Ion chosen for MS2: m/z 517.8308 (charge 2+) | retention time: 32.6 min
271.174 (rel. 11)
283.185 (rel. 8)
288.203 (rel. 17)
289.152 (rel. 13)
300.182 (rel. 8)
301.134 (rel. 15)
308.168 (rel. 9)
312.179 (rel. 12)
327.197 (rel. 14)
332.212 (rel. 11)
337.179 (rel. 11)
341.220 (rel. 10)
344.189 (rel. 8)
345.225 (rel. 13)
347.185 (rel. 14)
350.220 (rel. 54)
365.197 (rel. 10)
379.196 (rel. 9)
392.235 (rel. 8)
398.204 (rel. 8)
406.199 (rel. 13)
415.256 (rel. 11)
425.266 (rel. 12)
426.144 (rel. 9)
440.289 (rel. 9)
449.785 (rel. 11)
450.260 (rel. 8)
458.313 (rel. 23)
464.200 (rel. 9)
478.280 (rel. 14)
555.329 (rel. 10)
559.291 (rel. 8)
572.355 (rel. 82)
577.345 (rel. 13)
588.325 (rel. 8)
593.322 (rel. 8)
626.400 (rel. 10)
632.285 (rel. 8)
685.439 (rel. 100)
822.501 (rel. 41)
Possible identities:
1. VIHLNLVAR: 99%
Modifications: none; Share of listed intensity explained: 58%; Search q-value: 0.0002; From protein: Multiple inositol polyphosphate phosphatase 1 (LOC123453006, F2DQZ9); Residues: 67-75; Protein's organism: Hordeum vulgare; Order not fixed by the main ion series: V1-I2, V7-R9
Assigned peaks: 332.212 b3-18 | 341.220 internal LNL | 345.225 y3 | 350.220 b3 | 365.197 internal HLN | 440.289 internal LNLV | 458.313 y4 | 478.280 internal IHLN | 555.329 y5-17 | 572.355 y5 | 577.345 b5 | 685.439 y6 | 822.501 y7

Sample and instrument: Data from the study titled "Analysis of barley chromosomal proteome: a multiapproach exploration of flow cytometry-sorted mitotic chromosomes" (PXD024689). The biological source of the sample is Hordeum vulgare. Recorded for this sample: strain: Morex. Digestion was done with trypsin. The instrument used was maXis.